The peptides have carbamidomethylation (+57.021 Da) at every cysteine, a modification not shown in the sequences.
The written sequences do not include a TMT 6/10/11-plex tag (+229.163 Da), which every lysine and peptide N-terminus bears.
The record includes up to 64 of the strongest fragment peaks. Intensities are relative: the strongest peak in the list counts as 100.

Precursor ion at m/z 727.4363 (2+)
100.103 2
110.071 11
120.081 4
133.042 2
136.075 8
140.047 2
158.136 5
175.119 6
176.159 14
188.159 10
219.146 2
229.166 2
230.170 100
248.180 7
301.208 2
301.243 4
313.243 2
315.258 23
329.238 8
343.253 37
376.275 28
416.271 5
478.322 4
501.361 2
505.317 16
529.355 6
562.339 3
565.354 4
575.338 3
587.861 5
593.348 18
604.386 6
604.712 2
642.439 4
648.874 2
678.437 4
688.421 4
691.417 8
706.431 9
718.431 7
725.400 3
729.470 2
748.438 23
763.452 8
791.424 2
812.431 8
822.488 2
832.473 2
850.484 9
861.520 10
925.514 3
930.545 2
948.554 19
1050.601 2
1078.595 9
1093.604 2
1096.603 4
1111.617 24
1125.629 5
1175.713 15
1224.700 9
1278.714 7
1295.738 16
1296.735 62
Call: LYSLGSVEK (confidence 99%)
Elemental formula: C61[13C]8H114N12[15N]2O19
Monoisotopic mass: 1452.8594 Da
Precursor mass error: -0.9 ppm
Matched intensity: 61%
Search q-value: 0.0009
Order not fixed by the main ion series: none
Annotated peaks:
tag ion	230.170
b1	343.253
y1	376.275
y8	1111.617
y5	748.438
a1	315.258
y7	948.554
b3	593.348
y2	505.317
y6	861.520
b8	1078.595
b6	850.484
b4	706.431
imm Y	136.075
b5	763.452
y4	691.417
prec-H2O++	718.431
y3	604.386
a4	678.437
a3	565.354
a2	478.322
b4-H2O	688.421
b3-H2O	575.338
y8-H2O	1093.604
b6-H2O	832.473
a8	1050.601
a6	822.488
y7-H2O	930.545

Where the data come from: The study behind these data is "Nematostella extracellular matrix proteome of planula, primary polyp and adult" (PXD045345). The sample comes from Nematostella vectensis. Sample conditions: material: decellularized mesoglea (extracellular matrix). Proteins were subjected to digestion with trypsin. The instrument in this experiment was Q Exactive.